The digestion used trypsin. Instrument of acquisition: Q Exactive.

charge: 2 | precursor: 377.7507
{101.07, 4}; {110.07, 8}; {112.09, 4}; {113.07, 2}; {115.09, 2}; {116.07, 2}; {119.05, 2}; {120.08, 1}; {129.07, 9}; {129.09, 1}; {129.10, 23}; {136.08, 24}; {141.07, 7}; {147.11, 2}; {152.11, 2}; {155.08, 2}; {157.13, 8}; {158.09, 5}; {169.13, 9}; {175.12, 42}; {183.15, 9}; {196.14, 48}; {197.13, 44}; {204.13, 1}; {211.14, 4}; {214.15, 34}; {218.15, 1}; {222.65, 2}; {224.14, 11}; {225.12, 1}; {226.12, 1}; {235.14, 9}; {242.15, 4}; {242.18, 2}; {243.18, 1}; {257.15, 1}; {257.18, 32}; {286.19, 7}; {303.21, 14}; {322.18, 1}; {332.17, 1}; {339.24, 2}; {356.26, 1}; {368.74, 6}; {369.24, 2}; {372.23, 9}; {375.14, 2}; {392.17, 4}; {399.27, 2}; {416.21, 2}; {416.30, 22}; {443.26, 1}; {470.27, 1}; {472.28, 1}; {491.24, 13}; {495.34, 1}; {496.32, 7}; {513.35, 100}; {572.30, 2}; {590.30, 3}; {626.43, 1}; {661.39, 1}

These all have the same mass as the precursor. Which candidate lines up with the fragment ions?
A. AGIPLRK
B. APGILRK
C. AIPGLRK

Which one? A, AGIPLRK. Counting the matched b and y ions gives 8 for A, 4 for B and 3 for C.

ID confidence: 99%
Fragment matches:
- 101.07: a2
- 112.09: immonium R-NH3
- 129.07: b2
- 129.10: y1-H2O
- 147.11: y1
- 183.15: internal IP-CO
- 211.14: internal IP
- 214.15: a3
- 224.14: b3-H2O
- 242.15: b3
- 257.18: y4++
- 286.19: y2-NH3
- 303.21: y2
- 368.74: parent-H2O++
- 369.24: parent-NH3++
- 399.27: y3-NH3
- 416.30: y3
- 495.34: y4-H2O
- 496.32: y4-NH3
- 513.35: y4
- 626.43: y5